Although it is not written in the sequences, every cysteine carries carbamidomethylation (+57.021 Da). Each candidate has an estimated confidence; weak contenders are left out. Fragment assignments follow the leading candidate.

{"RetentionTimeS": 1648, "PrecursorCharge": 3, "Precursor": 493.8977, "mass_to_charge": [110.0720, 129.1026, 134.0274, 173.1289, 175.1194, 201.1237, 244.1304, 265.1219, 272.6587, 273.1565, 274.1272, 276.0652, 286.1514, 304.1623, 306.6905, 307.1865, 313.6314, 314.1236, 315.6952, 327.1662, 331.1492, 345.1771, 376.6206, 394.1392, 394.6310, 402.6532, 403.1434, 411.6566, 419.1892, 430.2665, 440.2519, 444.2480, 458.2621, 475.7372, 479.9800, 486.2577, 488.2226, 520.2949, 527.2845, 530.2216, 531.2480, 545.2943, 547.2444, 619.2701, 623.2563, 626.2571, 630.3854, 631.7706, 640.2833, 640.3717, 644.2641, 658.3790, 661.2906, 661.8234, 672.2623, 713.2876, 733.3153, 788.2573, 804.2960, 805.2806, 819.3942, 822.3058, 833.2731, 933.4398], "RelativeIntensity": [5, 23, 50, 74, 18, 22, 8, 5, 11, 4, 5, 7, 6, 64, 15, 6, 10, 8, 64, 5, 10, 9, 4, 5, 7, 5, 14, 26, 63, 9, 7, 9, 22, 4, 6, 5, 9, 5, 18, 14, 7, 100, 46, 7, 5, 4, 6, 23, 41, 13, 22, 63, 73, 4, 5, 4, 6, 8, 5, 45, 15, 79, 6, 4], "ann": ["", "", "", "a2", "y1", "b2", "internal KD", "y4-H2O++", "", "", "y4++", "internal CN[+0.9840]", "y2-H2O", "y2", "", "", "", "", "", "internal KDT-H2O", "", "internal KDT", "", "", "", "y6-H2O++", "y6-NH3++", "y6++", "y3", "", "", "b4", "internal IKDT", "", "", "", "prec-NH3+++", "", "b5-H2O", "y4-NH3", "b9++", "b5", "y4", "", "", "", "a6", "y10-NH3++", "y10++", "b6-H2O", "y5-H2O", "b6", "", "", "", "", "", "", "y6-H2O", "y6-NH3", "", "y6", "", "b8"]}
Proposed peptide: SIKDTICN[+0.9840]QDER [confident, 98%]
Modifications: deamidation on N8 | Matched intensity: 68% | Cleavages seen: 8 of 11 | Measured neutral mass: 1478.671 Da | Residues the ladder does not order: S1-I2, K3-D4, C7-N8

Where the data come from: The sample was obtained from Homo sapiens. Enzymatic digestion was performed using trypsin. Fragmentation | HCD.